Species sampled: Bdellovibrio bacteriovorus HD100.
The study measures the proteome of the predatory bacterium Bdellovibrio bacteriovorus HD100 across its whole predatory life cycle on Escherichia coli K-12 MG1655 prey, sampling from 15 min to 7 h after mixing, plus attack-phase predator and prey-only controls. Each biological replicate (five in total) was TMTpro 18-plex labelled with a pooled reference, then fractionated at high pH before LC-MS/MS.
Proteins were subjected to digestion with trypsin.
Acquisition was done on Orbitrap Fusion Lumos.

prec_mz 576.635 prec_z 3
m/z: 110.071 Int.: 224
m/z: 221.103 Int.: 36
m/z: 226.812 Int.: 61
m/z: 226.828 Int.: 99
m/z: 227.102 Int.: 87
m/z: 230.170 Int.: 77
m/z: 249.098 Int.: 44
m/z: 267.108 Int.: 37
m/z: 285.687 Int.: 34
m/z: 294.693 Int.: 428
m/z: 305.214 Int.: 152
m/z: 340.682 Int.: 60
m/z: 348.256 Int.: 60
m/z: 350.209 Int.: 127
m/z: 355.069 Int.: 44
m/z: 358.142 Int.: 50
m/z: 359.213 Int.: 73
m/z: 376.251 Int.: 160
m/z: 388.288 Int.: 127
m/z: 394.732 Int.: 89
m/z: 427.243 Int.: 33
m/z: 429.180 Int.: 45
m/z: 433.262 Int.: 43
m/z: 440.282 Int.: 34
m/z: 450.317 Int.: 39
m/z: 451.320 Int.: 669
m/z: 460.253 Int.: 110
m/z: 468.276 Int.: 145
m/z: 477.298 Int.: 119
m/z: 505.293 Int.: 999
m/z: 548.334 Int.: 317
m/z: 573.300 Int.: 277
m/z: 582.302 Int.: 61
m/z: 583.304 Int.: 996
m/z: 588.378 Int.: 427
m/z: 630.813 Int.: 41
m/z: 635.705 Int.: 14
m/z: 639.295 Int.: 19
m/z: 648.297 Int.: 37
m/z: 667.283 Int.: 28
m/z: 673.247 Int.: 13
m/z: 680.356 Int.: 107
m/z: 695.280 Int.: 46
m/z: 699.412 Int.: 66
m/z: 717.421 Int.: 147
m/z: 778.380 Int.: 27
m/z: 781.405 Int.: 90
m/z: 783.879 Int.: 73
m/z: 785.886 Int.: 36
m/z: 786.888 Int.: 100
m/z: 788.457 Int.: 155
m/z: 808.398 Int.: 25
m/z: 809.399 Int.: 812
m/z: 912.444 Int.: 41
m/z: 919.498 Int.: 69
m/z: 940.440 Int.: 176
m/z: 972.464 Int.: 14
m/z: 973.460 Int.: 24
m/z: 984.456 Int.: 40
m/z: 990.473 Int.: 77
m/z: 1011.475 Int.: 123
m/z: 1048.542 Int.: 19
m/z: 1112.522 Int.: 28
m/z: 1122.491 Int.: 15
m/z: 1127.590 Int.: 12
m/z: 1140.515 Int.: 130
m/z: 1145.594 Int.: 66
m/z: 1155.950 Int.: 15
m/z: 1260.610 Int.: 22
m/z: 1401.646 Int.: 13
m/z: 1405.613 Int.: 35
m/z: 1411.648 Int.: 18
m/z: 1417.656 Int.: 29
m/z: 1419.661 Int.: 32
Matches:
1. [TMTpro]-YDPEMAEHK[TMTpro] | confident
Modified residues: a TMTpro tag on the N-terminus and a TMTpro tag on K9 | Chemical formula: C64[13C]14H120N14[15N]4O23S | Monoisotopic mass: 1726.8846 Da | Intensity explained: 67% | From protein: NADH dehydrogenase I chain G (nuoG, Q6MIR8)
Matched peaks: 110.071 is immonium H; 227.102 is internal PE; 249.098 is internal EH-H2O; 267.108 is internal EH; 294.693 is y2^2+; 305.214 is whole tag; 350.209 is y3-H2O^2+; 358.142 is internal PEM; 359.213 is y3^2+; 394.732 is y4^2+; 429.180 is internal PEMA; 440.282 is a1; 451.320 is y1; 460.253 is y5^2+; 468.276 is b1; 573.300 is y7^2+; 583.304 is b2; 588.378 is y2; 630.813 is y8^2+; 639.295 is b8^2+; 680.356 is b3; 695.280 is internal PEMAEH; 699.412 is y3-H2O; 717.421 is y3; 781.405 is a4; 788.457 is y4; 809.399 is b4; 912.444 is a5; 919.498 is y5; 940.440 is b5; 1011.475 is b6; 1048.542 is y6; 1112.522 is a7; 1127.590 is y7-H2O; 1140.515 is b7; 1145.594 is y7; 1260.610 is y8